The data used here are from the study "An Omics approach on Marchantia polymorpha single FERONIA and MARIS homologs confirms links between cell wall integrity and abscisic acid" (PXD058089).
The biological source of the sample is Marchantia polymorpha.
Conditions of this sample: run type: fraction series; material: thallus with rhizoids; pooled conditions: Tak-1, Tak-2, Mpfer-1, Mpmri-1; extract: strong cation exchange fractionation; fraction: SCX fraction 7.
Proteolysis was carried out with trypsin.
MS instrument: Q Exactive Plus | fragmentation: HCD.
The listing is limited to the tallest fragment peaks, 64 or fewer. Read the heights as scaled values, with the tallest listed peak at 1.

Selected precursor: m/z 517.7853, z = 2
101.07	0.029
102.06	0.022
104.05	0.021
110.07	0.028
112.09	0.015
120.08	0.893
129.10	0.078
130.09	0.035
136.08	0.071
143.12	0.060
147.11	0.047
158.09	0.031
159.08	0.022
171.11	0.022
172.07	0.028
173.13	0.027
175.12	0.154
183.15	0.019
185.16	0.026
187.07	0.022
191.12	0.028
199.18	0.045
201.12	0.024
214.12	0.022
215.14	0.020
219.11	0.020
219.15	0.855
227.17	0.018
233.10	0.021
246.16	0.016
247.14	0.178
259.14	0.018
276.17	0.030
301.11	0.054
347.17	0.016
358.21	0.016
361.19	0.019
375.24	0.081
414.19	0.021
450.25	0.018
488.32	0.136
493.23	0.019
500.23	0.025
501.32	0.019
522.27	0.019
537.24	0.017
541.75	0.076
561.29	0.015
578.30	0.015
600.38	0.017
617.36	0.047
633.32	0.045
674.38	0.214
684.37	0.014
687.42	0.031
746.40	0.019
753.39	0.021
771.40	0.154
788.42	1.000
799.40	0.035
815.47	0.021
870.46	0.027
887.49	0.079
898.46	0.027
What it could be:
1. FVNGEIVTR: 99%
Molecular formula: C46H75N13O14 | Share of listed intensity explained: 80% | Bond coverage: 8 of 8 | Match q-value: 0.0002 | Species: Marchantia polymorpha | Observed mass: 1033.556 Da
Peak labels: 102.06 E immonium; 112.09 R-17 immonium; 120.08 F immonium; 158.09 y1-17; 159.08 int(GE-28); 172.07 int(NG); 173.13 int(VT-28); 175.12 y1; 187.07 int(GE); 201.12 int(VT); 214.12 int(VN); 219.15 a2; 247.14 b2; 259.14 y2-17; 276.17 y2; 301.11 int(NGE); 358.21 y3-17; 361.19 b3; 375.24 y3; 414.19 int(NGEI); 488.32 y4; 617.36 y5; 674.38 y6; 771.40 y7-17; 788.42 y7; 870.46 y8-17; 887.49 y8